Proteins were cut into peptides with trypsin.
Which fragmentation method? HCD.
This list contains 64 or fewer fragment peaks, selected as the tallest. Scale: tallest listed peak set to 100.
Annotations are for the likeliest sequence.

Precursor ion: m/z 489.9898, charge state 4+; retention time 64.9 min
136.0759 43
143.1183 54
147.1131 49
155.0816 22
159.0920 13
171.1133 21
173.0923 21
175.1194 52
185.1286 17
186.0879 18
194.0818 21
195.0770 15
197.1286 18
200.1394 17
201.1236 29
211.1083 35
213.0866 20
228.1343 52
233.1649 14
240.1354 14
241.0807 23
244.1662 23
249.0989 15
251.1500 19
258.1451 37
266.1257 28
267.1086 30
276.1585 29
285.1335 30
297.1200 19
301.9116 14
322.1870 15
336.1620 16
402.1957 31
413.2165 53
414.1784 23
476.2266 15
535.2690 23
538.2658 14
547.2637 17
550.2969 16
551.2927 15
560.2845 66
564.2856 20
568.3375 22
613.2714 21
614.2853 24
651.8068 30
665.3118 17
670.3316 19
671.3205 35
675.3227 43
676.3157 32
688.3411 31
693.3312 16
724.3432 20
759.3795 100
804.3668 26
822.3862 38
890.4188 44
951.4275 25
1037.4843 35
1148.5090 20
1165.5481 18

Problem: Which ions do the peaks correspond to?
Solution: 147.1131: y1 +K, 276.1585: y2 +E, 413.2165: y3 +H, 560.2845: y4 +F, 688.3411: y5 +Q, 759.3795: y6 +A, 890.4188: y7 +M, 1037.4843: y8 +F, 1165.5481: y9 +Q, 651.8068: y10(2+) +H, 228.1343: b2 +VQ, 258.1451: y2-18, 670.3316: y5-18, 671.3205: y5-17, 336.1620: y5-17(2+), 1148.5090: y9-17, 211.1083: b2-17, 200.1394: a2, 414.1784: internal FHE

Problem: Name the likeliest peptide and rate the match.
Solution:
1. VQEANIHQFMAQFHEK, confident, 99%

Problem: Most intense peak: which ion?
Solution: m/z 759.3795 represents y6, namely the last 6 residues (AQFHEK), charge 1+.

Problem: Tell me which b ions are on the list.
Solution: b2.

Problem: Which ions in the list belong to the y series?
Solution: y1, y2, y3, y4, y5, y6, y7, y8, y9 and y10.

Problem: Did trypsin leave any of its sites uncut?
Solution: No, none.